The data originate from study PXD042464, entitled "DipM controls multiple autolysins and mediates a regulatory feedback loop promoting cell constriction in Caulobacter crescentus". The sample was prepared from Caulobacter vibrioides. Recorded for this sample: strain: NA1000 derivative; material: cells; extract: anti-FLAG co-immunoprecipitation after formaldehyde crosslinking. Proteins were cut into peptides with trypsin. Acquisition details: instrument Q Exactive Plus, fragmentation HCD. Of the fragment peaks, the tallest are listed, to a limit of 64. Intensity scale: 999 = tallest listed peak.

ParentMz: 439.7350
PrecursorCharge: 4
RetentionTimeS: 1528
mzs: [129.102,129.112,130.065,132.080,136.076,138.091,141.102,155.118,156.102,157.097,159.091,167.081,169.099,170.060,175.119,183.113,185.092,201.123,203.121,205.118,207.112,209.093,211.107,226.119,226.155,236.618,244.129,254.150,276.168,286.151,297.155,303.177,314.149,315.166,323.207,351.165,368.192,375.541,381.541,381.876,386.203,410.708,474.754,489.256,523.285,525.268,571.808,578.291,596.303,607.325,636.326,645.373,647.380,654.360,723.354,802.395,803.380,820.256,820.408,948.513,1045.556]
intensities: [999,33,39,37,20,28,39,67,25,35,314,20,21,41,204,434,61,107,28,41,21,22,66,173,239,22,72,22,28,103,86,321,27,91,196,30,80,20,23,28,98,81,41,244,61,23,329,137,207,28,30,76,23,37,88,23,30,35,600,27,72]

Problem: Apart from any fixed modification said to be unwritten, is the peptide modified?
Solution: None.

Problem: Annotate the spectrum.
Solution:
imm R: 129.112
internal AP-CO: 141.102
internal PS-CO: 157.097
imm W: 159.091
internal PS-H2O: 167.081
internal AP: 169.099
y1: 175.119
internal PS: 185.092
a2: 201.123
b2-H2O: 211.107
internal PK: 226.155
y3-NH3^2: 236.618
internal DK: 244.129
y2-NH3: 286.151
y2: 303.177
internal ADK: 315.166
internal PPK: 323.207
y9^3: 381.541
y9^3 13C: 381.876
internal ADKA: 386.203
y6^2: 410.708
y7^2: 474.754
y3: 489.256
y8^2: 523.285
b5-H2O: 525.268
y9^2: 571.808
b6-H2O: 596.303
y10^2: 607.325
y4: 636.326
internal PPKPSF: 654.360
y5: 723.354
y6-H2O: 802.395
y6-NH3: 803.380
y6: 820.408
y7: 948.513
y8: 1045.556

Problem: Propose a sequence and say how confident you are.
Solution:
1. EVADKAPPKPSFWQR (near certain, 99%)

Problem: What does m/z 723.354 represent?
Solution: Identity of m/z 723.354: y5 - the last 5 residues (SFWQR), charge 1+.